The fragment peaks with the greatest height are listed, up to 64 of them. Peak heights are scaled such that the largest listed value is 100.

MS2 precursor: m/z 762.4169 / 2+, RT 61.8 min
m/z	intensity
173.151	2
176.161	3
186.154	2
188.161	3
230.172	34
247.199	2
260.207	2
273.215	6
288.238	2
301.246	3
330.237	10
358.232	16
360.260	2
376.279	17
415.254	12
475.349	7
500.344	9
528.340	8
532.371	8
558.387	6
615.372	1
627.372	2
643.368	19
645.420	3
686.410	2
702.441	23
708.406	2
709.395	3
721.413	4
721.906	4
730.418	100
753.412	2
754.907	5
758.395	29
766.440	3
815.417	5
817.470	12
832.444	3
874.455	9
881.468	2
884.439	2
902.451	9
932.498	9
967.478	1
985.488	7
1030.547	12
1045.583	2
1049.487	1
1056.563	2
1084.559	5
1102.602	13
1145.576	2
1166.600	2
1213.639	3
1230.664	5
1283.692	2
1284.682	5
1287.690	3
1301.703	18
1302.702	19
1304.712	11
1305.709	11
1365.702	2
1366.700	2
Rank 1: [TMT6plex]-QGIDDGSM[Oxidation]VK[TMT6plex]
Probability correct: 99%
Formula: C58[13C]8H112N14[15N]2O22S; Precursor error: +8.2 ppm
Marked peaks: {"376.279": "y1", "475.349": "y2", "766.440": "y5", "881.468": "y6", "1166.600": "y9", "358.232": "b1", "415.254": "b2", "528.340": "b3", "643.368": "b4", "758.395": "b5", "815.417": "b6", "902.451": "b7", "1049.487": "b8", "558.387": "y3-CH4SO", "645.420": "y4-CH4SO", "702.441": "y5-CH4SO", "817.470": "y6-CH4SO", "932.498": "y7-CH4SO", "1045.583": "y8-CH4SO", "1102.602": "y9-CH4SO", "884.439": "b7-H2O", "985.488": "b8-CH4SO", "1084.559": "b9-CH4SO", "330.237": "a1", "500.344": "a3", "615.372": "a4", "874.455": "a7", "730.418": "p-CH4SO^2+", "753.412": "p-H2O^2+", "230.172": "whole tag"}

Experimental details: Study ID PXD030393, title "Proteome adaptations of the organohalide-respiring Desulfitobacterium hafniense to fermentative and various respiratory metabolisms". Sample: Desulfitobacterium hafniense DCB-2. Sample conditions: strain: DCB-2; material: cells; extract: OFF-Gel peptide fraction; fraction: 01. Digestion was done with trypsin. The instrument was Orbitrap Fusion Lumos, and the fragmentation method was HCD.